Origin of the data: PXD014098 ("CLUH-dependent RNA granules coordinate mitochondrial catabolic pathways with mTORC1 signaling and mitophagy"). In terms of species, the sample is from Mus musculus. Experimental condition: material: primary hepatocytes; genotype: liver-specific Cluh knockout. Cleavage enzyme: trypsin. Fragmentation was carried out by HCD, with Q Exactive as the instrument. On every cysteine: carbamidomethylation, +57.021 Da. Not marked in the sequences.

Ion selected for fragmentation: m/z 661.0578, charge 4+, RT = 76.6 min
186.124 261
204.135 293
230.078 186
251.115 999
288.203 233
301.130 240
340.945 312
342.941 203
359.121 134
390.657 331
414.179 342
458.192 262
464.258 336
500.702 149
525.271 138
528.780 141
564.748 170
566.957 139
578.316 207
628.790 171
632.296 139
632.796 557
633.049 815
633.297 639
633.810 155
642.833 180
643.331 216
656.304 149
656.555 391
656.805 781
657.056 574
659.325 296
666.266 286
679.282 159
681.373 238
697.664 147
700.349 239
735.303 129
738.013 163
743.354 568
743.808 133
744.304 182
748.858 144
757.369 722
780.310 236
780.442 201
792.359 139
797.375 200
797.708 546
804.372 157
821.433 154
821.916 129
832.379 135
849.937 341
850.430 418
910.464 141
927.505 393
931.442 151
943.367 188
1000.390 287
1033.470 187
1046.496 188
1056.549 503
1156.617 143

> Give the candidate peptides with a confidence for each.
[Acetyl]-AHYHDNYGKNDEVEFVRTGYGK
Posterior probability: 0.99

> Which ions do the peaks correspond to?
204.135 is y2 | 525.271 is y5 | 681.373 is y6 | 780.442 is y7 | 927.505 is y8 | 464.258 is y8^2+ | 1056.549 is y9 | 528.780 is y9^2+ | 578.316 is y10^2+ | 642.833 is y11^2+ | 700.349 is y12^2+ | 757.369 is y13^2+ | 849.937 is y15^2+ | 566.957 is y15^3+ | 659.325 is y17^3+ | 697.664 is y18^3+ | 743.354 is y19^3+ | 797.708 is y20^3+ | 632.796 is y21^4+ | 251.115 is b2 | 414.179 is b3 | 666.266 is b5 | 780.310 is b6 | 390.657 is b6^2+ | 943.367 is b7 | 1000.390 is b8 | 500.702 is b8^2+ | 564.748 is b9^2+ | 679.282 is b11^2+ | 743.808 is b12^2+ | 832.379 is b21^3+ | 186.124 is y2-H2O | 748.858 is y13-NH3^2+ | 735.303 is b12-NH3^2+ | 656.555 is parent-H2O^4+ | 656.805 is parent-NH3^4+ | 230.078 is int(DN) | 301.130 is int(HY) | 359.121 is int(NDE) | 458.192 is int(NDEV) | 633.049 is y21^4+ 13C | 633.297 is y21^4+ 13C2 | 643.331 is y11^2+ 13C | 657.056 is parent-NH3^4+ 13C | 744.304 is b12^2+ 13C